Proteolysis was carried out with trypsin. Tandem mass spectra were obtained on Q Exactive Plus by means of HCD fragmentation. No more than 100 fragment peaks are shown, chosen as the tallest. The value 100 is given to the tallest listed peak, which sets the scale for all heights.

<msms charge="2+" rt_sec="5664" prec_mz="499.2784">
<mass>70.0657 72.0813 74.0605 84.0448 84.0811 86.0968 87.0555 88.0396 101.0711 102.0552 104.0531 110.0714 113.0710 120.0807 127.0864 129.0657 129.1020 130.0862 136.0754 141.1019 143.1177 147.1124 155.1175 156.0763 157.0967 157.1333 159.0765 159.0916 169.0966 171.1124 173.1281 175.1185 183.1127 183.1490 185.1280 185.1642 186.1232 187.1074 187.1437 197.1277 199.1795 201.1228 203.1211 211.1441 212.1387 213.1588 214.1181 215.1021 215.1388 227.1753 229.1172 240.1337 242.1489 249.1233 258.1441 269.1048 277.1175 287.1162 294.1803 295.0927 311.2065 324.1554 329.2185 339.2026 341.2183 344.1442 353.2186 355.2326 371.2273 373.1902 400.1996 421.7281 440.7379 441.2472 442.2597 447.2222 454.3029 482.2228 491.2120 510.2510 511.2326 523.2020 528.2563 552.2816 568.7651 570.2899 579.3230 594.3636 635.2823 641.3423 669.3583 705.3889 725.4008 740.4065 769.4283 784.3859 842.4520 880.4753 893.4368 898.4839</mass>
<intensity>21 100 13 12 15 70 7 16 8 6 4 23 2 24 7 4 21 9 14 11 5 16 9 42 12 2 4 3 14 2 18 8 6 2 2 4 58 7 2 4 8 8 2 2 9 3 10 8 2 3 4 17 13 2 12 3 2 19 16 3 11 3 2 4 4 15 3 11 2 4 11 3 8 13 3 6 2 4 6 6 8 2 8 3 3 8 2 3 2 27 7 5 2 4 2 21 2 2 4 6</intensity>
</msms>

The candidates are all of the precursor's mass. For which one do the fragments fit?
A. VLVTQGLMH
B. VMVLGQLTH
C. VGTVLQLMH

C, which is VGTVLQLMH. Matches (b and y ions) = 6 for A, 2 for B and 9 for C.

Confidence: confident, 99%
Fragment assignments: 156.08 y(1), 287.12 y(2), 400.20 y(3), 528.26 y(4), 641.34 y(5), 740.41 y(6), 898.48 y(8), 157.10 b(2), 258.14 b(3), 269.10 y(2)-H2O, 510.25 y(4)-H2O, 511.23 y(4)-NH3, 880.48 y(8)-H2O, 440.74 y(8)-H2O 2+, 240.13 b(3)-H2O, 339.20 b(4)-H2O, 129.10 a(2), 341.22 int. VLQ, 355.23 int. LQL, 371.23 int. GTVL, 373.19 int. QLM, 454.30 int. VLQL, 72.08 V immonium, 74.06 T immonium, 84.04 Q-NH3 immonium, 86.10 L/I immonium, 101.07 Q immonium, 104.05 M immonium, 110.07 H immonium